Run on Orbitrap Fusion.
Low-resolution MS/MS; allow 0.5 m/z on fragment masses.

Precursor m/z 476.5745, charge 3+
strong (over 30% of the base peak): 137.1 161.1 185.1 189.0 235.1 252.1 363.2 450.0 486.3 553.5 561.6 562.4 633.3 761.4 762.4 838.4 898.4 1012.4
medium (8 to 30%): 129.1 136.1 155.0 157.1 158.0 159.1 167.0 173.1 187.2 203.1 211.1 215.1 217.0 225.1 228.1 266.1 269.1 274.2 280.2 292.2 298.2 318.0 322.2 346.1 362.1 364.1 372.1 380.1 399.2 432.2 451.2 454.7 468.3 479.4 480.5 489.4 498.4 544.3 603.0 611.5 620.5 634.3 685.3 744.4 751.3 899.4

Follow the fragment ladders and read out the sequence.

The neutral mass calculated from the precursor m/z 476.5745 and charge 3+ is 1426.702 Da.

Here is the y series, read from the C-terminus and starting from water plus a proton (19.018):
y? 185.1: +166.1 = a gap that this step does not resolve
y? 298.2: +113.1 = L/I
y? 399.2: +101.0 = T
y? 486.3: +87.1 = S
y? 633.3: +147.0 = F
y? 761.4: +128.1 = K/Q
y? 898.4: +137.0 = H
y? 1012.4: +114.0 = N
Interval from the last y ion to the full peptide (MH+): 415.3 = a gap that this step does not resolve

These steps get as far as <gap 415.3>NH(K/Q)FSTL<gap 166.1>, leaving the gaps open. Each L may be isoleucine.

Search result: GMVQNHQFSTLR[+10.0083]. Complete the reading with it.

415.3 = GMVQ (calculated 415.189)
166.1 = R[+10.0083] (calculated 166.109)
Whole peptide: calculated 1426.701 Da, measured 1426.702.

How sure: very strong
Fragment assignments: y1 at 185.1, y2 at 298.2, y3 at 399.2, y4 at 486.3, y5 at 633.3, y6 at 761.4, y7 at 898.4, y7^2+ at 450.0, y8 at 1012.4, y10^2+ at 620.5, b2 at 189.0, y2-18 at 280.2, y6-17 at 744.4, a2 at 161.1, y5 M+1 at 634.3, y6 M+1 at 762.4, y7 M+1 at 899.4